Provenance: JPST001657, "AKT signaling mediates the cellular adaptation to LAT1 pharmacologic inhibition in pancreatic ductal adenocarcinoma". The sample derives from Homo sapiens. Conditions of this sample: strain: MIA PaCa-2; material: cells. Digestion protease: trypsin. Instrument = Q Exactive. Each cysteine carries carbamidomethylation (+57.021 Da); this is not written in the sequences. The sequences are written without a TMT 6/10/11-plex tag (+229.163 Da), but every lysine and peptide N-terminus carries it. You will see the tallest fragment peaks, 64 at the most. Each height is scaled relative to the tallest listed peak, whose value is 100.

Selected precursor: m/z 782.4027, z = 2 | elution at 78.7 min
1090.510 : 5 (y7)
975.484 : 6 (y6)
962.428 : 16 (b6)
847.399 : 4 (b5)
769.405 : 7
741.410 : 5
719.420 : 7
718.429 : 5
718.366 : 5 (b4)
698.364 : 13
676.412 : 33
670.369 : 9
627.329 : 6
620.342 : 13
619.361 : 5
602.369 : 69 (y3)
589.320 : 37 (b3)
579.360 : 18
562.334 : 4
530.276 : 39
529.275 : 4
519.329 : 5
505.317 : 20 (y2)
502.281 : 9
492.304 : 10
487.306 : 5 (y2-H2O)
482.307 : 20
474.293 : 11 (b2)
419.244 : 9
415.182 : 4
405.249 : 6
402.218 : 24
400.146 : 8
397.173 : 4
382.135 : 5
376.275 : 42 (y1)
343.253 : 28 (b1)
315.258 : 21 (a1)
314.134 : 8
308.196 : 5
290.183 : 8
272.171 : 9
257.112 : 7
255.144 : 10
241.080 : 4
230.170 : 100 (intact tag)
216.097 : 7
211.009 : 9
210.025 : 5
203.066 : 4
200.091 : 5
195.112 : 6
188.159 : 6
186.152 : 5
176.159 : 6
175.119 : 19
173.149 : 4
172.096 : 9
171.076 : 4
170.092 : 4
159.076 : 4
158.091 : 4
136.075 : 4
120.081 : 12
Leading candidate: IMN(+0.98)EEDPEK - almost certain
Mods: deamidation on N3
Share of listed intensity explained: 46%
Backbone bonds with an ion: 8 of 8
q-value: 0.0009
Taxon: Homo sapiens